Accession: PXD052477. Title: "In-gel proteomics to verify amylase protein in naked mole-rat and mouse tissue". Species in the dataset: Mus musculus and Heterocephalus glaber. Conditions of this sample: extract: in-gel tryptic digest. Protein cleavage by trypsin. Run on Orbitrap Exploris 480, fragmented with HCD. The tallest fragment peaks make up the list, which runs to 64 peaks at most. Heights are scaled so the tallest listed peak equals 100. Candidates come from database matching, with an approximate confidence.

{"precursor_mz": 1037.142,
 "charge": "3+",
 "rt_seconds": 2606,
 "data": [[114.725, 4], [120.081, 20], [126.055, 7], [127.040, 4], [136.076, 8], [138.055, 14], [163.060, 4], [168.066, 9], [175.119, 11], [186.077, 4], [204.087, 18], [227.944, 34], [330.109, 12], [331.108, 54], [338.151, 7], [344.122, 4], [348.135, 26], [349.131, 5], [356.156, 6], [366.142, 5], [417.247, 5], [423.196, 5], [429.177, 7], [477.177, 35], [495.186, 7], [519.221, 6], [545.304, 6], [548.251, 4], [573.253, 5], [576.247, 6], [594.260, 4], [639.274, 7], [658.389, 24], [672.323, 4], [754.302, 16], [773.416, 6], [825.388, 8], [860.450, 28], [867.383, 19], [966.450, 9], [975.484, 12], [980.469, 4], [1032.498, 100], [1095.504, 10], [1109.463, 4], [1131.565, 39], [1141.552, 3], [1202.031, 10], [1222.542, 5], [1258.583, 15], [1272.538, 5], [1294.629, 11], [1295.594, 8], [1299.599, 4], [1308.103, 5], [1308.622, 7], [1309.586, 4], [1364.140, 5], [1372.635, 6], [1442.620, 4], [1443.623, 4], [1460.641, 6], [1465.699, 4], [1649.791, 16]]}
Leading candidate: FW[+31.9898]EVISDEHGIDPSGNYVGDSDLQLER [probable]
Modifications: dioxidation on W2 | Explained intensity: 61% | Protein: Tubulin beta-3 chain (Tubb3, Q9ERD7) | Position in protein: 20-46 | Taxon: Mus musculus | Precursor neutral mass: 3108.404 Da
Peak labels: 120.081: imm F, 136.076: imm Y, 175.119: y(1), 338.151: a(2), 348.135: b(2)-H2O, 356.156: PSGN internal, 366.142: b(2), 417.247: y(3), 423.196: HGID internal, 477.177: b(3)-H2O, 495.186: b(3), 519.221: PSGNY internal, 545.304: y(4), 576.247: b(4)-H2O, 594.260: b(4), 658.389: y(5), 773.416: y(6), 825.388: y(15)++, 860.450: y(7), 975.484: y(8), 1032.498: y(9), 1131.565: y(10), 1202.031: y(22)++, 1258.583: y(23)++, 1294.629: y(11), 1299.599: y(24)-NH3++, 1308.103: y(24)++, 1364.140: y(25)-NH3++, 1372.635: y(25)++, 1442.620: b(12)-H2O, 1443.623: b(12)-H2O M+1, 1460.641: b(12), 1465.699: y(13), 1649.791: y(15)